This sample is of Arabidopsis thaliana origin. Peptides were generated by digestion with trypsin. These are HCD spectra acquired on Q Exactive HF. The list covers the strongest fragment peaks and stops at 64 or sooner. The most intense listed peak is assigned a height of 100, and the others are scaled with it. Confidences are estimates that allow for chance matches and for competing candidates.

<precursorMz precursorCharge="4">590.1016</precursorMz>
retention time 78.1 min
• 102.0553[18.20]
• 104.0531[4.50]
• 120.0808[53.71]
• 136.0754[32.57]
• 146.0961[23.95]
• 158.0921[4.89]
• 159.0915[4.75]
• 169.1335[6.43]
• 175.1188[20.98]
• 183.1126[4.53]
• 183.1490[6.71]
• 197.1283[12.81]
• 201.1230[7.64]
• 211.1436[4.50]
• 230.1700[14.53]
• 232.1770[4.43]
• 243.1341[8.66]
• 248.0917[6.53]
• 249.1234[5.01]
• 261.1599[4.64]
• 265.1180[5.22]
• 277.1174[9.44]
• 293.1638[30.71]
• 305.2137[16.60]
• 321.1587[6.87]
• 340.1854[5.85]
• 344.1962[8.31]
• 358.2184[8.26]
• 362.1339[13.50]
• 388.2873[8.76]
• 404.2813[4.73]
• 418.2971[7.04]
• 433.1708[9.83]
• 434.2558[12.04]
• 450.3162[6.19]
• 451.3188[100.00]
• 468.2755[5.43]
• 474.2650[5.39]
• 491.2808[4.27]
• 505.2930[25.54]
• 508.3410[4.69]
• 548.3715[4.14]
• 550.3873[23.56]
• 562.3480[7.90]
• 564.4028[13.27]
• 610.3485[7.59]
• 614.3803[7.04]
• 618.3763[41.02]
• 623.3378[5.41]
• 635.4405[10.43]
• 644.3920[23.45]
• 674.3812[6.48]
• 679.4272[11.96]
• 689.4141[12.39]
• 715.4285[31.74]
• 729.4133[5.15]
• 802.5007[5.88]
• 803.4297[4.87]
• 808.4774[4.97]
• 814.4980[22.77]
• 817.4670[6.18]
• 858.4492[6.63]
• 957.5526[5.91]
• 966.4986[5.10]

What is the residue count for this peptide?
16 residues.

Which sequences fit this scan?
(+304.21)-EALPIEVPPLSLDEVK(+304.21)
Confidence: 99%

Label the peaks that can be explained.
- 451.3188: y1
- 550.3873: y2
- 679.4272: y3
- 434.2558: b1
- 505.2930: b2
- 618.3763: b3
- 715.4285: b4
- 957.5526: b6
- 340.1854: int PIE
- 623.3378: int PPLSLD
- 102.0553: E immonium
- 305.2137: whole tag

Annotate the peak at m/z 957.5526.
m/z 957.5526: b6, the first 6 residues (EALPIE), charge 1+.